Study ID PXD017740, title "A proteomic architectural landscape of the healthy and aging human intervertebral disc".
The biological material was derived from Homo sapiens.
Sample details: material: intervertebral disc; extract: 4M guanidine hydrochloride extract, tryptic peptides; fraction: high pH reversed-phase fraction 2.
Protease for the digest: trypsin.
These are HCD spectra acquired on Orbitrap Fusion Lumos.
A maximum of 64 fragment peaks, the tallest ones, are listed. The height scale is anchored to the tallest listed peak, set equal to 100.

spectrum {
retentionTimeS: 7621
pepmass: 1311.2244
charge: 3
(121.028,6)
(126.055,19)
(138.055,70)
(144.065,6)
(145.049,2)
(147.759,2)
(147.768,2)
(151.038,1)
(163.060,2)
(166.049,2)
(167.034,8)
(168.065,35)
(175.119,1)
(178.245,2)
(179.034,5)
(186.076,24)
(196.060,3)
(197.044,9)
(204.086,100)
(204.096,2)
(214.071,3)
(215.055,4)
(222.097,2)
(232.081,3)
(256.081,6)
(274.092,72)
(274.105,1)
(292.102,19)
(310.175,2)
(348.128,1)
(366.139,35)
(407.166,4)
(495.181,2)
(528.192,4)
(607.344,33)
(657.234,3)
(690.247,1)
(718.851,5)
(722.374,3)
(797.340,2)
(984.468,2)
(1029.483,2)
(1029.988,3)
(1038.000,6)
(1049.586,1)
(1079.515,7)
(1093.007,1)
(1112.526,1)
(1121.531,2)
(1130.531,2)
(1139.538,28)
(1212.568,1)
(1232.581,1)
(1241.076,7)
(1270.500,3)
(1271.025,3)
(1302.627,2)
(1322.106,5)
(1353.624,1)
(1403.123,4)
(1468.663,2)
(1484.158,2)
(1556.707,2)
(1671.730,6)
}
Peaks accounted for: y2 +YK = 310.175; y5 +PSL = 607.344; y6 +D = 722.374; y9 +TLL = 1049.586; b5 = 797.340; b10 = 1353.624; b11 +D = 1468.663; ox HexNAc fragment = 138.055; ox HexNAc fragment = 144.065; ox HexNAc-2H2O = 168.065; ox HexNAc-H2O = 186.076; ox HexNAc = 204.086; ox NeuAc-H2O = 274.092; ox NeuAc = 292.102; ox HexHexNAc = 366.139; ox Hex2HexNAc = 528.192; ox HexHexNAcNeuAc = 657.234; Y0^2 = 1038.000; Y1^2 = 1139.538; Y1+Fuc^2 = 1212.568; Y2^2 = 1241.076; Y3^2 = 1322.106; Y4^2 = 1403.123; Y5^2 = 1484.158
Best hit: YFWYHN(+1856.66)DTLLDPSLYK (0.90)
Modified residues: an N-glycan of composition HexNAc3Hex5Fuc1NeuAc1 on N6 | Monoisotopic mass: 3930.6392 Da | Precursor error: +3.1 ppm | Bond coverage: 5 of 15 | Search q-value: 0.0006 | Source protein: Cartilage intermediate layer protein 1 (CILP, O75339) | Measured neutral mass: 3930.651 Da